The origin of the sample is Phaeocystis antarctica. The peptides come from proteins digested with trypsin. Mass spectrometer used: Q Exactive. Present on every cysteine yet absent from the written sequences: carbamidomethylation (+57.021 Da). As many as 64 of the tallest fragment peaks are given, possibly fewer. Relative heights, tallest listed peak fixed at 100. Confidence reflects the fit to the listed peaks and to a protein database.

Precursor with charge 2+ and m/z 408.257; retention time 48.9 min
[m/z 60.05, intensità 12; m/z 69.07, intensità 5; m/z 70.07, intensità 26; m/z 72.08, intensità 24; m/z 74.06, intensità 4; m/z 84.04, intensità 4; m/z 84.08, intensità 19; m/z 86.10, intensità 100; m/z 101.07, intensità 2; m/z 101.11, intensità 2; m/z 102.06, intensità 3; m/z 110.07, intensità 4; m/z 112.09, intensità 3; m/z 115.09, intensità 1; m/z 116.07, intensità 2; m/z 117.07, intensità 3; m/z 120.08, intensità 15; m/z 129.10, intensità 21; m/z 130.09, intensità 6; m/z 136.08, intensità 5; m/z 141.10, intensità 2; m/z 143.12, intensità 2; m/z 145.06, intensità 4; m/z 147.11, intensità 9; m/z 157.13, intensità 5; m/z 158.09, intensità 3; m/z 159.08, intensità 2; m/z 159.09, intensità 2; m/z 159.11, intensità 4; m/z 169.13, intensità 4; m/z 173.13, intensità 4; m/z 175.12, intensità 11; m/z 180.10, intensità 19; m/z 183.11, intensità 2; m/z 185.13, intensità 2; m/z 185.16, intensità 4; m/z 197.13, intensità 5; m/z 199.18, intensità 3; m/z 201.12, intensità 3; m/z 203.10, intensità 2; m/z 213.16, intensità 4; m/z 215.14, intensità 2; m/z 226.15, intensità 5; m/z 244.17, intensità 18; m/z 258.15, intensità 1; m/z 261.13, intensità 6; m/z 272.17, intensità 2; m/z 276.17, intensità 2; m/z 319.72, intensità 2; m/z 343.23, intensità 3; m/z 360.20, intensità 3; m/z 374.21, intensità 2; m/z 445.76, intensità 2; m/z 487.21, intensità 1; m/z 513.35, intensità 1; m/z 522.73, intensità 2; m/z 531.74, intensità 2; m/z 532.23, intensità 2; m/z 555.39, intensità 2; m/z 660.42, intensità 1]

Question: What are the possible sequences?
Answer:
  LM(+15.99)LVVPK - 99%

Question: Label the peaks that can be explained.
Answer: {"86.10": "immonium L/I", "70.07": "immonium P", "72.08": "immonium V", "129.10": "y1-H2O", "84.08": "immonium K-NH3", "244.17": "y2", "147.11": "y1", "130.09": "y1-NH3", "261.13": "b2", "197.13": "b2-CH4SO", "226.15": "y2-H2O", "213.16": "int(LV)", "185.16": "int(LV-CO)", "360.20": "int(M(+15.99)LV)", "343.23": "y3", "374.21": "b3", "555.39": "y5", "101.11": "immonium K"}

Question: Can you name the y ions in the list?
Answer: y1, y2, y3 and y5.

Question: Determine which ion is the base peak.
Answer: The m/z 86.10 peak is immonium L/I, meaning the immonium ion of leucine or isoleucine.

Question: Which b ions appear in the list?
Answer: b2 and b3.